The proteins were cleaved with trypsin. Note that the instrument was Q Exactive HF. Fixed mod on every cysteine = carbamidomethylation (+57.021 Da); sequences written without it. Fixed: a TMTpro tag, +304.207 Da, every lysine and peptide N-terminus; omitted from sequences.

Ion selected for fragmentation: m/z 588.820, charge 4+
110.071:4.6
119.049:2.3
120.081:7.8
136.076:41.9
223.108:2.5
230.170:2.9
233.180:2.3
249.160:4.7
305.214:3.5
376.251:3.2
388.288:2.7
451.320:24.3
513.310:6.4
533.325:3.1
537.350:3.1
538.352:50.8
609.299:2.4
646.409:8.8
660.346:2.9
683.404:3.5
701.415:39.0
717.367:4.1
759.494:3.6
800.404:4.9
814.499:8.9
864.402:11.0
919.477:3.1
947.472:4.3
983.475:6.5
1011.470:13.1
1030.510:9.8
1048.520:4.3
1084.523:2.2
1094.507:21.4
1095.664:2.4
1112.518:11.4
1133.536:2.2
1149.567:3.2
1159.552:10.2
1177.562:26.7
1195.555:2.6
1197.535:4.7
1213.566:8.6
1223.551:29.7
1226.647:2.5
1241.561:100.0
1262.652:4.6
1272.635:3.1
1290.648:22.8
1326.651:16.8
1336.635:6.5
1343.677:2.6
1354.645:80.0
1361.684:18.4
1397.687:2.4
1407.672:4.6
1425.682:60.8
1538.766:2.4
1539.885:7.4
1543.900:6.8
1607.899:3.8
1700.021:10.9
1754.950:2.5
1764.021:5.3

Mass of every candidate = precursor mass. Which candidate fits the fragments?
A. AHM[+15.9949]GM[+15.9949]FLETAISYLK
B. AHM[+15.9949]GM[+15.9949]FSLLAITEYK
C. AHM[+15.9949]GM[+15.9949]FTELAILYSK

Candidate C.

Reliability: 99%
Peak labels: 110.071 (Imm-H), 120.081 (Imm-F), 136.076 (Imm-Y), 305.214 (intact tag), 376.251 (b1), 451.320 (y1), 513.310 (b2), 538.352 (y2), 660.346 (b3), 683.404 (y3-H2O), 701.415 (y3), 717.367 (b4), 800.404 (b5-CH4SO), 814.499 (y4), 864.402 (b5), 947.472 (b6-CH4SO), 983.475 (a6), 1011.470 (b6), 1048.520 (b7-CH4SO), 1084.523 (a7), 1094.507 (b7-H2O), 1112.518 (b7), 1177.562 (b8-CH4SO), 1213.566 (a8), 1223.551 (b8-H2O), 1241.561 (b8), 1290.648 (b9-CH4SO), 1326.651 (a9), 1336.635 (b9-H2O), 1354.645 (b9), 1361.684 (b10-CH4SO), 1397.687 (a10), 1407.672 (b10-H2O), 1425.682 (b10), 1538.766 (b11)